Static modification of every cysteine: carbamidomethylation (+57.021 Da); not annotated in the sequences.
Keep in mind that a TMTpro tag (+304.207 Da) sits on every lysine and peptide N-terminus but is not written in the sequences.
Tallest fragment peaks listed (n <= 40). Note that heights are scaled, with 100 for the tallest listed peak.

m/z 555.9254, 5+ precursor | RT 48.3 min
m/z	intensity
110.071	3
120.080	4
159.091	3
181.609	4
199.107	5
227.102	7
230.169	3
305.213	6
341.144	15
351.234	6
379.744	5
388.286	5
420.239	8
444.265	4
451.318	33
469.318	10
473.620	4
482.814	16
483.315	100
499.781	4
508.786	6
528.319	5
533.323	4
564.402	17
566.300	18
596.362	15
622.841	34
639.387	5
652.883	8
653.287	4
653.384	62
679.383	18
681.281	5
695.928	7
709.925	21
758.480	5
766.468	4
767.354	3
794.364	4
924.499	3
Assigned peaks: [(451.318, "y1"), (564.402, "y2"), (351.234, "y3^2"), (758.480, "y4"), (379.744, "y4^2"), (444.265, "y5^2"), (508.786, "y6^2"), (566.300, "y7^2"), (622.841, "y8^2"), (679.383, "y9^2"), (420.239, "b1"), (533.323, "b2"), (483.315, "b3^2"), (596.362, "b5^2"), (653.384, "b6^2"), (709.925, "b7^2"), (766.468, "b8^2"), (499.781, "y6-18^2"), (199.107, "int. PE-28"), (227.102, "int. PE"), (341.144, "int. PEN"), (110.071, "H immonium"), (305.213, "cleaved tag")]
Sequences that fit: {"DLKPENILLDEEGHIK": 0.99}
Modifications: only the fixed ones | Calculated monoisotopic mass: 2774.6000 Da | Mass error: -3.4 ppm | Intensity explained: 81% | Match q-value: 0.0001 | Observed mass: 2774.591 Da

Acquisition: Sample: Homo sapiens. The study asks why Merkel cell carcinoma cells are sensitive to PRMT5 inhibition. Cells were treated with a PRMT5 inhibitor for 4, 8 or 12 days and profiled by multiplexed TMT proteomics, alongside CRISPR screening and transcriptome analysis of detained intron splicing. Sample details: material: Merkel cell carcinoma cells. Proteins were digested with trypsin. Run on Orbitrap Eclipse, fragmented with HCD.